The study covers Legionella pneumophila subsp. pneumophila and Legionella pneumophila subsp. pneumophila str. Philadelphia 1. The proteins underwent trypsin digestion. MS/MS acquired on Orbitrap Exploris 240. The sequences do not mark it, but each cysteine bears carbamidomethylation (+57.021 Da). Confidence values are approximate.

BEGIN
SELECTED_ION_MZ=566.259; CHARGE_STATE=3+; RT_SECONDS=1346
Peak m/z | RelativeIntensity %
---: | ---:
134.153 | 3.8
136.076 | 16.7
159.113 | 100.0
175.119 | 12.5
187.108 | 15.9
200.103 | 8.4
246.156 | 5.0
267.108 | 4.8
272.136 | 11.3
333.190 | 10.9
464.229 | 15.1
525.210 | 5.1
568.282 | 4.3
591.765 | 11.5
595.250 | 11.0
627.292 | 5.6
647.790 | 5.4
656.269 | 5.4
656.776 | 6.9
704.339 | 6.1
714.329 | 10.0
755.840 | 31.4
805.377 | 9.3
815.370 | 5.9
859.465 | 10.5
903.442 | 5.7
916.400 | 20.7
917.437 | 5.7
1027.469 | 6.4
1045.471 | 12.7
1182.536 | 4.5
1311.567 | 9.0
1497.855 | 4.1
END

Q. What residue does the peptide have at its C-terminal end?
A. Arginine, symbol R.

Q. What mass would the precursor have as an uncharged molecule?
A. 1695.755 Da, i.e. (m/z − 1.00728) × 3.

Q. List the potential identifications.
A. SVAQEHETTSYMASR (prob. 99%)

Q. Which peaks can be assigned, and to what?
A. y1 at 175.119 | y3 at 333.190 | y4 at 464.229 | y5 at 627.292 | y6 at 714.329 | y7 at 815.370 | y9 at 1045.471 | y10 at 1182.536 | y10 2+ at 591.765 | y11 at 1311.567 | y13 2+ at 755.840 | y14 2+ at 805.377 | b2 at 187.108 | y9-H2O at 1027.469 | a2 at 159.113 | AQ internal at 200.103 | EH internal at 267.108 | imm Y at 136.076

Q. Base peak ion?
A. You are looking at a2 at m/z 159.113, which corresponds to the first 2 residues (SV), charge 1+, minus CO.